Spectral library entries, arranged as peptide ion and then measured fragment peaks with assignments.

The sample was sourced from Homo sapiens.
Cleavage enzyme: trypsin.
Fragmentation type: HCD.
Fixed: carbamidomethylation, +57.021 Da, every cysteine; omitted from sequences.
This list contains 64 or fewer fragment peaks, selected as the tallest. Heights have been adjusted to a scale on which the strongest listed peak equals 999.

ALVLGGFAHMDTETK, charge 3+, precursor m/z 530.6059
<pre>
110.072|89 "H immonium"
120.081|172 "F immonium"
125.071|23
129.103|105 "y1-H2O"
130.087|61 "y1-NH3"
136.076|78
143.118|42
147.113|102 "y1"
157.134|202 "a2"
158.093|21
171.113|23
173.129|85
175.120|162
183.113|31
183.150|23
185.129|164 "b2"
185.165|90
187.145|75
199.181|632
201.124|79
213.161|32
215.141|38
227.176|120
228.135|28 "LGG internal"
229.119|20
239.115|33
240.135|35
248.161|84 "y2"
254.186|21
284.198|43 "b3"
296.197|97
301.935|20
304.162|26
305.183|21
353.220|64
358.170|26
375.199|106
431.193|26 "y7++"
478.253|26 "y4"
488.284|165
597.269|68 "y11++"
601.369|42
634.374|31
653.812|50 "y12++"
658.391|183 "b7"
699.343|30
714.409|48
724.320|40 "y6"
726.452|22
727.411|999
740.369|34
761.393|20
763.414|38
776.404|37
816.407|63
817.398|23
834.416|78
840.496|132
845.477|26
861.377|39 "y7"
862.498|72
932.423|21 "y8"
946.377|21
1193.519|30 "y11"
</pre>
P(correct): 99%

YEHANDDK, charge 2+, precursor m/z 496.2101
<pre>
70.066|413
84.082|521 "K-NH3 immonium"
86.097|47
102.056|65 "E immonium"
110.072|753 "H immonium"
128.072|55
129.103|280 "y1-H2O"
130.087|157 "y1-NH3"
136.062|72
136.076|274 "Y immonium"
138.068|68
141.103|162
147.113|357 "y1"
152.057|57
169.098|94
171.113|49
175.119|59
181.109|192
194.093|48
198.989|55
209.104|973
218.151|108
222.088|77
223.156|613
246.183|138
251.151|999
258.147|94
262.142|221 "y2"
265.120|132 "a2"
279.099|64
290.162|270
293.126|438
308.173|290
324.061|50
332.209|247
350.158|186 "y6++"
350.220|228
359.267|95
364.199|65
367.210|56
377.194|444
382.857|70
392.194|348
395.205|611
400.805|78
402.800|67
409.114|111
417.162|88
418.813|50
420.805|50
423.621|56
430.171|58 "b3"
438.176|127 "HAND internal"
461.216|89
472.841|128
477.830|96
478.246|152
479.223|85
491.208|59 "y4"
513.796|56
562.248|94 "y5"
699.307|106 "y6"
730.276|58 "b6"
822.346|76
</pre>
P(correct): 98%

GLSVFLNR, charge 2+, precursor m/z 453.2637
<pre>
70.066|266
72.082|426 "V immonium"
74.061|34
84.045|117
84.082|187
86.097|999 "L/I immonium"
87.056|47 "N immonium"
88.040|47
99.056|32
101.072|49
102.056|82
110.072|56
112.088|48 "R-NH3 immonium"
117.067|41
120.081|259 "F immonium"
129.103|141
130.066|82
130.087|92
136.076|91
141.103|77
142.111|39
143.118|821 "a2"
145.062|24
147.113|135
157.134|23
158.093|33 "y1-NH3"
159.092|26
159.113|256 "SV-CO internal"
169.098|24 "SV-H2O internal"
171.113|297 "b2"
173.130|34 "LS-CO internal"
175.087|51
175.119|202 "y1"
183.113|22 "LS-H2O internal"
185.165|39
187.108|80 "SV internal"
197.129|30
201.124|109 "LS internal"
226.119|32
231.099|27
233.166|32
240.135|185 "b3-H2O"
244.131|25
258.146|111 "b3"
262.140|90
272.136|60 "y2-NH3"
272.173|22
275.162|39 "y4++"
289.162|65 "y2"
311.208|89
334.177|24 "SVF internal"
339.204|41 "b4-H2O"
375.226|63
385.219|23 "y3-NH3"
388.222|22
389.224|39
402.248|166 "y3"
429.771|31
448.255|27
474.294|28
532.287|47 "y4-NH3"
549.316|521 "y4"
648.385|108 "y5"
735.416|278 "y6"
</pre>
P(correct): 99%

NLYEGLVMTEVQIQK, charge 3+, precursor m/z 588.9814
<pre>
129.103|693 "y1-H2O"
130.065|205
130.087|393 "y1-NH3"
136.076|999 "Y immonium"
141.103|139
143.118|236
147.113|501 "y1"
155.118|180
157.134|140
159.092|135
169.134|140
171.149|213
173.129|148
175.120|521
183.113|277
183.150|446
187.072|144
187.144|222
197.129|184
199.181|167
200.140|660 "a2"
201.124|282
211.144|274
213.087|223
215.140|280
228.135|385 "b2"
229.119|170
231.099|142
242.151|159
257.162|146 "y2-H2O"
258.146|244 "y2-NH3"
265.119|150
272.171|152
275.172|147 "y2"
283.145|164
293.115|150
339.167|135
350.140|353
388.256|243 "y3"
391.201|136 "b3"
439.541|134
516.319|191 "y4"
556.299|168
562.280|152
577.252|170 "b5"
594.841|200 "y10++"
615.384|381 "y5"
645.323|150
648.345|154
659.324|142
663.367|148
690.340|167 "b6"
705.374|125
708.392|143
732.406|210
744.431|291 "y6"
752.424|585
769.422|233
769.911|189
772.393|134 "b7-NH3"
835.457|131
845.474|483 "y7"
976.518|271 "y8"
1188.664|149 "y10"
</pre>
P(correct): 90%

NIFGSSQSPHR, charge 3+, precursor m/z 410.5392
<pre>
86.097|999 "L/I immonium"
87.056|72 "a1"
88.040|182
99.056|69
101.072|137 "Q immonium"
102.056|123
110.072|205 "H immonium"
112.088|132 "R-NH3 immonium"
115.087|57
117.066|92 "GS-CO internal"
120.081|817 "F immonium"
127.051|63 "GS-H2O internal"
127.087|76
129.066|66
129.103|229
130.087|117
131.082|69
136.063|87
136.076|135
141.103|140
145.061|101 "GS internal"
147.113|185
155.082|82
155.118|187
157.134|63
159.077|108
169.134|96
175.120|438 "y1"
177.103|81 "FG-CO internal"
183.113|185
197.129|151
198.088|54 "SQ-H2O internal"
200.140|906 "a2"
205.098|165 "FG internal"
215.139|90
216.099|58 "SQ internal"
228.135|131 "b2"
232.141|74
262.670|101
301.190|57
304.161|63
338.804|236
360.731|140
363.824|66
369.201|78
391.822|78
392.818|84
401.201|98
428.208|69 "y8++"
451.237|59
496.265|288 "y4"
515.298|54
516.269|116
524.333|96
549.284|80 "y10-H2O++"
579.294|56
595.323|55
623.399|54
624.318|108 "y5"
629.356|70
666.359|58
711.355|139 "y6"
798.385|96 "y7"
855.410|131 "y8"
</pre>
P(correct): 99%